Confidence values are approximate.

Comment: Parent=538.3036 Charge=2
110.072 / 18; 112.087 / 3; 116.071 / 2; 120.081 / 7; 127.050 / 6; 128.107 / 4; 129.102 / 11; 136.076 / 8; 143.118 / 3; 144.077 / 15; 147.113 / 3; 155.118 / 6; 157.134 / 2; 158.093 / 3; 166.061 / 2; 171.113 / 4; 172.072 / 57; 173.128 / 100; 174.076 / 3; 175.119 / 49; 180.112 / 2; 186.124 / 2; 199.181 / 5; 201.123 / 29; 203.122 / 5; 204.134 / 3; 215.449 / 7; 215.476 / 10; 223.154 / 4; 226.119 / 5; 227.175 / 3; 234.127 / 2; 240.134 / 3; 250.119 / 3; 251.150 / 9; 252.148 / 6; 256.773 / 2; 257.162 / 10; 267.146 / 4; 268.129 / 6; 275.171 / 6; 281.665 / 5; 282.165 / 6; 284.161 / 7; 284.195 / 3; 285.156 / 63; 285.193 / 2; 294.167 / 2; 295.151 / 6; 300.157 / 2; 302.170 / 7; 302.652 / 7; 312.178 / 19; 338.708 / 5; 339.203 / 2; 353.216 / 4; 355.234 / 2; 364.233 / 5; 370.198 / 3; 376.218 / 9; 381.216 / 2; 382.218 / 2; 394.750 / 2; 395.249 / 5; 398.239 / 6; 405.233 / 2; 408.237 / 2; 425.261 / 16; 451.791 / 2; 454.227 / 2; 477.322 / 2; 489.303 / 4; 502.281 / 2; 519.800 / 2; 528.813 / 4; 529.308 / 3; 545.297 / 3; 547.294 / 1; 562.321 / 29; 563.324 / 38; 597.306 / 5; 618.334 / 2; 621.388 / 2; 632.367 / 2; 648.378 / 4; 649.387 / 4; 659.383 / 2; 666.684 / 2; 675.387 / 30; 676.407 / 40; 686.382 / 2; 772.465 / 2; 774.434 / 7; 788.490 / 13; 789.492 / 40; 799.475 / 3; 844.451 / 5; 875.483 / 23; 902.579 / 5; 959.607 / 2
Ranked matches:
#1 TVTVGELTAGK (0.99)
Modified residues: none; Formula: C46H82N12O17; Calculated monoisotopic mass: 1074.5921 Da; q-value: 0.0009; Protein: Glutaredoxin-dependent peroxiredoxin (LOC100844889, I1HY81); Taxon: Brachypodium distachyon; Residues the ladder does not order: T1-V2, V4-E6
Peak identities: 129.102 -> y(1)-H2O; 147.113 -> y(1); 173.128 -> a(2); 186.124 -> y(2)-H2O; 201.123 -> b(2); 204.134 -> y(2); 257.162 -> y(3)-H2O; 275.171 -> y(3); 284.161 -> b(3)-H2O; 300.157 -> internal-GEL; 302.170 -> b(3); 376.218 -> y(4); 489.303 -> y(5); 774.434 -> y(8); 875.483 -> y(9)

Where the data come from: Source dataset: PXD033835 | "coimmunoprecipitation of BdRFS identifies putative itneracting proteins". Species of origin: Brachypodium distachyon. Conditions of this sample: material: leaf; health: healthy; extract: co-immunoprecipitation eluate, in-gel trypsin digest. The enzyme used for digestion was trypsin. Acquired on Q Exactive HF with HCD.